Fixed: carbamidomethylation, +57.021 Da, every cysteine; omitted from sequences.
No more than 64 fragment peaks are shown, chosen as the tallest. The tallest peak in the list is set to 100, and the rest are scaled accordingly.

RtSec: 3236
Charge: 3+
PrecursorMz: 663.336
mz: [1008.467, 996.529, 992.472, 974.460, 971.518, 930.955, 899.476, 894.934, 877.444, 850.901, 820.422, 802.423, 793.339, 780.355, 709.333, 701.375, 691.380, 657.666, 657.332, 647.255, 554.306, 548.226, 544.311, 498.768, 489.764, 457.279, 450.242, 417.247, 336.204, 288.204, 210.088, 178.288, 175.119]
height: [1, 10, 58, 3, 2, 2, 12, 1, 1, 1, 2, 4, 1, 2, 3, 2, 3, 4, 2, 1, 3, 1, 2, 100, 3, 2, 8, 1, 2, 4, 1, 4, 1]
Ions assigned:
175.119 y(1)
288.204 y(2)
417.247 y(3)
554.306 y(4)
701.375 y(5)
802.423 y(6)
899.476 y(7)
450.242 y(7) 2+
996.529 y(8)
498.768 y(8) 2+
894.934 y(16) 2+
457.279 b(5)
544.311 b(6)
691.380 b(7)
820.422 b(8)
877.444 b(9)
992.472 b(10)
850.901 b(16) 2+
489.764 y(8)-H2O 2+
974.460 b(10)-H2O
709.333 b(14)-NH3 2+
657.332 parent-H2O 3+
657.666 parent-NH3 3+
Putative peptide: KASGLSFEGDPPTFHELR (0.99)
Explained intensity: 93%; Backbone bonds with an ion: 14 of 17; Order not fixed by the main ion series: K1-A2, S3-L5

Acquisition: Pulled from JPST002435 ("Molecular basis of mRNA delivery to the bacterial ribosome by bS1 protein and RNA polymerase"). Biological source: Escherichia coli. Experimental condition: fraction: peptide SEC fraction 10. enzyme=trypsin. Fragmentation by HCD; spectra measured on Orbitrap Fusion Lumos.